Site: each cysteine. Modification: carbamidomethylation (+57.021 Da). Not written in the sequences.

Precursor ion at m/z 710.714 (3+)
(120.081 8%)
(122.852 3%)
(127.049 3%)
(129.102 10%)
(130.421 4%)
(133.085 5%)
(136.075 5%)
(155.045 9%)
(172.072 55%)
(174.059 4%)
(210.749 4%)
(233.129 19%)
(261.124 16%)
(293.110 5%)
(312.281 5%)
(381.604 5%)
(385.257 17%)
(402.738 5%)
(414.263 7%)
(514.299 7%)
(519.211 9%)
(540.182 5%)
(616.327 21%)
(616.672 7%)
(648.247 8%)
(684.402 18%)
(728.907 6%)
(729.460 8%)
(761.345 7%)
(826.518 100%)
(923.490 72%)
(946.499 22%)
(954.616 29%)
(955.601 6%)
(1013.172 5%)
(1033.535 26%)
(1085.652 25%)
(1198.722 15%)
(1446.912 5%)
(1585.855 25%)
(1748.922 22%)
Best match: GNLPYEEELMKPQISLLR (prob. 0.99)
Modifications: none | Elemental formula: C95H156N24O29S | Monoisotopic mass: 2129.1191 Da | Bond coverage: 10 of 17 | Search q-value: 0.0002 | Protein's organism: Trichoplusia ni | Residues whose order the peaks leave open: G1-N2, Q13-R18
Peak annotations:
136.075,imm Y
155.045,b2-NH3+
172.072,b2+
233.129,int PY-CO
261.124,int PY
293.110,int YE
519.211,int PYEE
648.247,int PYEEE
728.907,y12++
729.460,y6+
826.518,y7+
923.490,y15++
954.616,y8+
1085.652,y9+
1198.722,y10+
1585.855,y13+
1748.922,y14+

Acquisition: Organisms in this study: Spodoptera frugiperda and Trichoplusia ni. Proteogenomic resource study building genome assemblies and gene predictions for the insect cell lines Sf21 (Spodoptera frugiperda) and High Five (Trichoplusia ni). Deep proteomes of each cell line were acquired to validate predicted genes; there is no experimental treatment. Conditions of this sample: strain: High Five; material: cells; extract: tryptic peptides, high pH reversed-phase prefractionated; method: MaxQuant Andromeda peak list, HCD FTMS. Digestion protease: trypsin. Peaks come from MaxQuant's processed lists, in which most multiply charged fragments are given as 1+.